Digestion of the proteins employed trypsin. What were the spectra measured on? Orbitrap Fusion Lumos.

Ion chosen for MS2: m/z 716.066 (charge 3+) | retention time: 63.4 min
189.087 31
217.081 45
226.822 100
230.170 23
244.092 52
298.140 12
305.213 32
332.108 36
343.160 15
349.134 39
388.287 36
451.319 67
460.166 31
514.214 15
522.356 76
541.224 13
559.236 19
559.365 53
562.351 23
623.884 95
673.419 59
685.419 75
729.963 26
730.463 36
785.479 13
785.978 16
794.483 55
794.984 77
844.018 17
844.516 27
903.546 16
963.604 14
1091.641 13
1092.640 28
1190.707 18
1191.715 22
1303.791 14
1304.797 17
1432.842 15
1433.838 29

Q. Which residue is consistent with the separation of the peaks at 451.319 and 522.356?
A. For a gap of 71.037, the match is alanine (A), with residue mass 71.037.

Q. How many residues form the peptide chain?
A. The peptide is 13 residues long.

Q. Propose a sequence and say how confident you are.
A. SEDQVELVEK(tmtpro)YAK(tmtpro) [99%]

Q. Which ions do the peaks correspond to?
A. y5^2+ at 623.884; y8^2+ isotope at 794.984; y2 at 522.356; y3 at 685.419; y1 at 451.319; y6^2+ at 673.419; y8^2+ at 794.483; y4^2+ at 559.365; DQ internal at 244.092; b2 at 217.081; y7^2+ isotope at 730.463; b3 at 332.108; tag ion at 305.213; a2 at 189.087; b4 at 460.166; y9^2+ isotope at 844.516; y7^2+ at 729.963; EK(tmtpro) internal at 562.351; b5 at 559.236; y9^2+ at 844.018; y8-18^2+ isotope at 785.978; DQV internal at 343.160; b5-18 at 541.224; y8-18^2+ at 785.479

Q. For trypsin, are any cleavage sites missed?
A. The count is 1, after K10.

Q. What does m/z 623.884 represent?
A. The peak at m/z 623.884 is y5^2+: the last 5 residues (EKYAK), charge 2+.

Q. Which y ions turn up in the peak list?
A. y1, y2, y3, y4, y5, y6, y7, y8 and y9.

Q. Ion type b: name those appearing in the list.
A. b2, b3, b4 and b5.